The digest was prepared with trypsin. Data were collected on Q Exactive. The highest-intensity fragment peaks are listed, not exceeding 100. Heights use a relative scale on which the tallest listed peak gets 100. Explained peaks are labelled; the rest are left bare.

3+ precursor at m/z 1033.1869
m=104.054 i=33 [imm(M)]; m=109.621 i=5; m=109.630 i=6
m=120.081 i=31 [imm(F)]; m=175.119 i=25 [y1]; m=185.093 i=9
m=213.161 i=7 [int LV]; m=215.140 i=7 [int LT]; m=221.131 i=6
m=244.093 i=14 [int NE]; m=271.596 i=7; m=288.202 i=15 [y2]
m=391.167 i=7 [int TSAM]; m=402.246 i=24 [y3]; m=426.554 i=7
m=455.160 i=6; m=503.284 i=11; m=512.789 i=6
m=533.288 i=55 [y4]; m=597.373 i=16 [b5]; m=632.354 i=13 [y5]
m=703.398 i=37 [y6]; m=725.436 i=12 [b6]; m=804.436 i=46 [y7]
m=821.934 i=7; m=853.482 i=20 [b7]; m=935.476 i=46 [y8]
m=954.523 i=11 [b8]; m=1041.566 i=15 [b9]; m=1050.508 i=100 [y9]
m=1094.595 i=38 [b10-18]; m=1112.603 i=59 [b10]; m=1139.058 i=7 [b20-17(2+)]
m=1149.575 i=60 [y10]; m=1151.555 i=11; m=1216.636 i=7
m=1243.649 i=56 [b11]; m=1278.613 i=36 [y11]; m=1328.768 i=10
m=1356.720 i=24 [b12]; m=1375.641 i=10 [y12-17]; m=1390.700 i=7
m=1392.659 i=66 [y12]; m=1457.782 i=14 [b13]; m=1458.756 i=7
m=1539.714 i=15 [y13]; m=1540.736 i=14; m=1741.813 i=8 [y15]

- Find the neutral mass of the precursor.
  Neutral mass: 3096.539 Da; formula: (m/z − 1.00728) × 3.

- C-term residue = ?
  R (arginine).

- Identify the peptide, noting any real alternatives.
    RLVEVQQTSAMLTTFNEVDMTAVMNLR 99%

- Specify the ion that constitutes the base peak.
  Ion y9 is the peak at m/z 1050.508: the last 9 residues (DMTAVMNLR), charge 1+.

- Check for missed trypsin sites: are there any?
  No cut occurred after R1, so the count is 1.

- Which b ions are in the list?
  b5, b6, b7, b8, b9, b10, b11, b12 and b13.

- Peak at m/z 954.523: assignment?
  m/z 954.523 is b8: the first 8 residues (RLVEVQQT), charge 1+.